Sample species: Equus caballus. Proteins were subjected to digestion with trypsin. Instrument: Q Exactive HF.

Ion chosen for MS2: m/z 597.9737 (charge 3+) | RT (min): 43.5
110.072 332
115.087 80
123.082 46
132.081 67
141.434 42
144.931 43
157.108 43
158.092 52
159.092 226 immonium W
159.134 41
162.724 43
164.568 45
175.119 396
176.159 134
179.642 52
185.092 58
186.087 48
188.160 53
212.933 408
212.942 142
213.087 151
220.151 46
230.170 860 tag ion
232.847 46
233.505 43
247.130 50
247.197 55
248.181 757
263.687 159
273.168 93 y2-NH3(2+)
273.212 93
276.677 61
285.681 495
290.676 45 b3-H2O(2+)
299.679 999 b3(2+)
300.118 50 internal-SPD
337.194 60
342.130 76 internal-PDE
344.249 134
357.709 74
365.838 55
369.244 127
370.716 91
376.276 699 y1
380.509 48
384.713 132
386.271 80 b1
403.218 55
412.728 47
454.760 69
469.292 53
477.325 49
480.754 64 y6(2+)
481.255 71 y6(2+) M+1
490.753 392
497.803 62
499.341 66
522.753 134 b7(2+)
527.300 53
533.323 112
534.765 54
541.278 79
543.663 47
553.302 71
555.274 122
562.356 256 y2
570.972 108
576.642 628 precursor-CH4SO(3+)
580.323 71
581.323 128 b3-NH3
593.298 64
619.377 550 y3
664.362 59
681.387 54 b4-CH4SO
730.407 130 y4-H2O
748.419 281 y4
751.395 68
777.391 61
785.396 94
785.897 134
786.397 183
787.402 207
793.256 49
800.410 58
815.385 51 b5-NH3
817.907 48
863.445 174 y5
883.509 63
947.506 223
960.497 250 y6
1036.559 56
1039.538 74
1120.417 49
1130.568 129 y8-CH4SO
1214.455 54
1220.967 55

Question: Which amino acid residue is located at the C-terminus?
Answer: Lysine (K)

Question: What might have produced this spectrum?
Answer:
* (tmt)-RPDM(ox)SPDEGWK(tmt) (confidence 99%)

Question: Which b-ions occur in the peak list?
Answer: b1, b3 and b7.